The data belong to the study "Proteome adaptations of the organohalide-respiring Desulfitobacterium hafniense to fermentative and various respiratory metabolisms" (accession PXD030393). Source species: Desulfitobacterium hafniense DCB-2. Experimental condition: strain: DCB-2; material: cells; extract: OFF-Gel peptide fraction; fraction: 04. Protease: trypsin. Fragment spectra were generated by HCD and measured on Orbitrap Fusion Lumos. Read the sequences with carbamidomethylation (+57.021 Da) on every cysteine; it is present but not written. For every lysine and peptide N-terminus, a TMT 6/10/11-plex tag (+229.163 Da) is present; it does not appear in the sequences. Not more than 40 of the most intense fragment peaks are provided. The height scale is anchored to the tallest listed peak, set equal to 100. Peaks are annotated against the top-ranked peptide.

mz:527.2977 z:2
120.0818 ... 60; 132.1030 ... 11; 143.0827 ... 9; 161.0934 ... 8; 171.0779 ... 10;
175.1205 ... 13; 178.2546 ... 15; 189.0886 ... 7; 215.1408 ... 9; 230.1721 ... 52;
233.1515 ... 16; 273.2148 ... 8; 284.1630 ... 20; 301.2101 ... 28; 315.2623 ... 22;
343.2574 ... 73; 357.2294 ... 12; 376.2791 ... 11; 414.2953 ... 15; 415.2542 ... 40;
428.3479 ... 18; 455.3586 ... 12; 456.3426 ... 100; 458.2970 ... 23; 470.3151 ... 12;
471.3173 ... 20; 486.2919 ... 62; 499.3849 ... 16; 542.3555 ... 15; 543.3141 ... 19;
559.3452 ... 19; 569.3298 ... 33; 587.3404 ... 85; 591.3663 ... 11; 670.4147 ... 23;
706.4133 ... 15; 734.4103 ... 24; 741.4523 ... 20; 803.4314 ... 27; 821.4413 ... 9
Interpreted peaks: y1 +L 132.1030 | y2 +T 233.1515 | b1 +A 301.2101 | b2 +N 415.2542 | b3 +A 486.2919 | b4 +T 587.3404 | b5 +F 734.4103 | b6 +S 821.4413 | y2-18 215.1408 | b4-18 569.3298 | b6-18 803.4314 | a1 273.2148 | a3 458.2970 | a4 559.3452 | a5 706.4133 | internal-ST-28 161.0934 | internal-ST-18 171.0779 | internal-ST 189.0886 | imm. F 120.0818 | intact tag 230.1721
Peptide: ANATFSTL (prob. 99%)
Modified residues: only the fixed ones
Calculated mass: 1052.5705 Da
Bond coverage: 7 of 7
Cleavage: one end was not made by the enzyme
Order not fixed by the main ion series: none